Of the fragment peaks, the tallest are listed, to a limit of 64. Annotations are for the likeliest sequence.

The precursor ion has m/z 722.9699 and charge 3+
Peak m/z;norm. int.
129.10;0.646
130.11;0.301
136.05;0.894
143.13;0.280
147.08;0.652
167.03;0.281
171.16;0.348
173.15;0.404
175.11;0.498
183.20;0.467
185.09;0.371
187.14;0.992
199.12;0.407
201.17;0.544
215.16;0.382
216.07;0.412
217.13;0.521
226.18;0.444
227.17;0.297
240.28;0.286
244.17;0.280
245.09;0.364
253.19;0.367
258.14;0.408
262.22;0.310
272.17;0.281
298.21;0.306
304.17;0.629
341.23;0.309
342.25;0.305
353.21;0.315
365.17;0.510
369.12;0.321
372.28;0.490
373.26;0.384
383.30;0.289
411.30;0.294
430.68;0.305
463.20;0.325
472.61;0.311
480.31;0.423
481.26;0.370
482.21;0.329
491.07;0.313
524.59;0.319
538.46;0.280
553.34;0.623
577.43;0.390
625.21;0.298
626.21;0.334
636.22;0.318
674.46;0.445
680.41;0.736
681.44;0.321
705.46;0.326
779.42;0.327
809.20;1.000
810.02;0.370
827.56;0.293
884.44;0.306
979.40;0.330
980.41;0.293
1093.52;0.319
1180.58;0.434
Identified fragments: 147.08 [y1 +K], 365.17 [y3 +SM], 480.31 [y4 +D], 680.41 [y6 +SL], 173.15 [b2 +GD], 304.17 [b3 +M], 681.44 [y6 iso1]
Interpretation: GDMISQSGLSNS[Phospho]TESLDSMK
ID confidence: 30%
Alternative assignments: GDMIS[Phospho]QSGLSNSTESLDSMK, probability 25%; GDMISQS[Phospho]GLSNSTESLDSMK, probability 20%; GDMISQSGLSNST[Phospho]ESLDSMK, probability 15%
From protein: Disks large-associated protein 1 (Dlgap1, Q9D415); Protein positions: 594-613; Organism: Mus musculus

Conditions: The specimen is from Mus musculus. Run on Orbitrap Fusion Lumos. Fragments were measured at unit resolution, so match them within 0.5 m/z.